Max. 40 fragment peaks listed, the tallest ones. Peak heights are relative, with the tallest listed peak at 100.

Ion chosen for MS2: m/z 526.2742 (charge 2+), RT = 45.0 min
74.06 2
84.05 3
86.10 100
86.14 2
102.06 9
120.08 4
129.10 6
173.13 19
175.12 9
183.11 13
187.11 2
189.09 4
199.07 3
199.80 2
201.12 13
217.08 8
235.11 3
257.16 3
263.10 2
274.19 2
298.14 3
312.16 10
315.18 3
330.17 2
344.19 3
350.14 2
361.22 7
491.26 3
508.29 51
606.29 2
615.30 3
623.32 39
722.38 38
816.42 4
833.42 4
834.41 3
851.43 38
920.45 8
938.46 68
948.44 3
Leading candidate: ISEVDFSVR
Probability: 0.99
Elemental formula: C46H74N12O16
Monoisotopic mass: 1050.5346 Da
Precursor mass error: -0.7 ppm
Share of listed intensity explained: 92%
Bond coverage: 8 of 8
Stretches of unproven order: none
Matched peaks: 84.05 -> immonium E-H2O, 86.10 -> immonium L/I, 102.06 -> immonium E, 120.08 -> immonium F, 173.13 -> a2, 175.12 -> y1, 183.11 -> b2-H2O, 187.11 -> internal SV, 189.09 -> internal SE-CO, 199.07 -> internal SE-H2O, 201.12 -> b2, 217.08 -> internal SE, 235.11 -> internal FS, 257.16 -> y2-NH3, 263.10 -> internal DF, 274.19 -> y2, 330.17 -> b3, 344.19 -> y3-NH3, 350.14 -> internal DFS, 361.22 -> y3, 491.26 -> y4-NH3, 508.29 -> y4, 606.29 -> y5-NH3, 623.32 -> y5, 722.38 -> y6, 833.42 -> y7-H2O, 851.43 -> y7, 920.45 -> y8-H2O, 938.46 -> y8

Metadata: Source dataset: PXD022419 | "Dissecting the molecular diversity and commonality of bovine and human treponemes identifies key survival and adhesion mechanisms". Sample details: organism: Treponema phagedenis; material: cell pellet. Protein cleavage by trypsin. The data come from Q Exactive.